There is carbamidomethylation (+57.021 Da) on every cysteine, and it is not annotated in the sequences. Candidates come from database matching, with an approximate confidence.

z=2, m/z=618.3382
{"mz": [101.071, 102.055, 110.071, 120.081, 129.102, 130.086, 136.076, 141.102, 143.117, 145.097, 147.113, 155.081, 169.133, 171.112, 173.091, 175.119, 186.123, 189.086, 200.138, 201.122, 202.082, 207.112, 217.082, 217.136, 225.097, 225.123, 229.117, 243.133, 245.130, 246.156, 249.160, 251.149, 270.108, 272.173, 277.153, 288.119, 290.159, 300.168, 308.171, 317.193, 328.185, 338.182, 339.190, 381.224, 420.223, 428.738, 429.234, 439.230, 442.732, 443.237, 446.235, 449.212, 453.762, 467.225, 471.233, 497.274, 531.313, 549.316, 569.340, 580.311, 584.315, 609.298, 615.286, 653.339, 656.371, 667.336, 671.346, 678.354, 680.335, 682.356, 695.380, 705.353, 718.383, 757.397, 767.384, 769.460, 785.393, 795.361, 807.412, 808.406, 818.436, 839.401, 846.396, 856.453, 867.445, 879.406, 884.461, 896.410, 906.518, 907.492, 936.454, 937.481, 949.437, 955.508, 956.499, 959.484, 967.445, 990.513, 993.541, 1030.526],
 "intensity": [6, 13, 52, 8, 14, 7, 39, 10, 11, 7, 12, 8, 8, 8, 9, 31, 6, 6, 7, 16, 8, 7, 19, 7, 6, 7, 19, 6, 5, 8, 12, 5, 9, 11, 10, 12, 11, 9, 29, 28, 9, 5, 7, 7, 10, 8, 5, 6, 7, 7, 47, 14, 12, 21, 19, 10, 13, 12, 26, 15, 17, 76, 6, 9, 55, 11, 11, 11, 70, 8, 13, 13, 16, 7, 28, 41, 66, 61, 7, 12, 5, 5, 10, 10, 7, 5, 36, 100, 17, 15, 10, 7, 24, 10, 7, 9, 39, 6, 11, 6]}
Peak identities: 175.119 is y1; 272.173 is y2; 569.340 is y5; 656.371 is y6; 769.460 is y7; 906.518 is y8; 453.762 is y8(2+); 993.541 is y9; 497.274 is y9(2+); 243.133 is b2; 467.225 is b4; 580.311 is b5; 667.336 is b6; 225.123 is b2-H2O; 449.212 is b4-H2O; 102.055 is a1; 439.230 is a4; 338.182 is ISH internal; 110.071 is H immonium
Best hit: [Acetyl]-SISHLSPSLPR
Reliability: very high, 99%
Close rivals: none
Mods: acetylation on the N-terminus
Precursor mass error: -4.2 ppm
Bond coverage: 7 of 10
Neutral mass: 1234.662 Da
Order not shown by the fragments: S1-I2, P7-L9
Further peaks fit a co-eluting peptide: GLHYLSNVATDAYEAAR, charge 3, m/z 617.64; its peaks: 171.112 is b2; 246.156 is y2; 308.171 is b3; 317.193 is y3; 446.235 is y4; 471.233 is b4; 584.315 is b5; 609.298 is y5; 671.346 is b6; 680.335 is y6; 785.393 is b7; 795.361 is y7; 884.461 is b8; 896.410 is y8; 967.445 is y9

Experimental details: The peptides result from digestion with trypsin. Spectra were recorded on Orbitrap Exploris 480 using HCD fragmentation.